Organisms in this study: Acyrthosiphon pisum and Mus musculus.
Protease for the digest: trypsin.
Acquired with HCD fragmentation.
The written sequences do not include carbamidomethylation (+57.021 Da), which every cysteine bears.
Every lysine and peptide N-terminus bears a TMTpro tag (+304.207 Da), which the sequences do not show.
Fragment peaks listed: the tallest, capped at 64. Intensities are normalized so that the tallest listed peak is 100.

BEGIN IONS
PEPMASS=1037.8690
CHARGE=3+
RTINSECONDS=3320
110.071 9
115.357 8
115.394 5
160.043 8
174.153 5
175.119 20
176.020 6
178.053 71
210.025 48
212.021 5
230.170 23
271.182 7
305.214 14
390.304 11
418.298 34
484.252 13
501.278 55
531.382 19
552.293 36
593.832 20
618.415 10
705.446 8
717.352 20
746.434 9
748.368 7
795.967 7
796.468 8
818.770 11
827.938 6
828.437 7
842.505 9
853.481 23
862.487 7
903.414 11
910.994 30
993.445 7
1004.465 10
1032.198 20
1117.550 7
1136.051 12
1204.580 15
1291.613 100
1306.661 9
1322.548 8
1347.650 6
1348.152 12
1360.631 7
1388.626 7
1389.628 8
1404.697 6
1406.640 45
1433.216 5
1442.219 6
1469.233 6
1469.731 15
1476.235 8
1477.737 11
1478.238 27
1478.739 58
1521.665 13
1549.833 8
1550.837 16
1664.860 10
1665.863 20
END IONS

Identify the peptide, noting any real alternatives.
IISSHGCKVDN[Deamidated]SSLTGESEPQTR (prob. 99%)

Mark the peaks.
- 175.119: y1
- 501.278: y4
- 717.352: y6
- 903.414: y8
- 1004.465: y9
- 1117.550: y10
- 1204.580: y11
- 1291.613: y12
- 1406.640: y13
- 1521.665: y14
- 1347.650: y22++
- 418.298: b1
- 531.382: b2
- 618.415: b3
- 705.446: b4
- 842.505: b5
- 746.434: b8++
- 795.967: b9++
- 853.481: b10++
- 910.994: b11++
- 1469.233: b22++
- 484.252: y4-NH3
- 1388.626: y13-H2O
- 390.304: a1
- 1032.198: precursor-NH3+++
- 110.071: immonium H
- 305.214: tag ion
- 796.468: b9++ isotope
- 1348.152: y22++ isotope
- 1389.628: y13-H2O isotope
- 1469.731: b22++ isotope

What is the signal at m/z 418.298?
Ion: b1. m/z: 418.298. Corresponds to the first residue (I), charge 1+.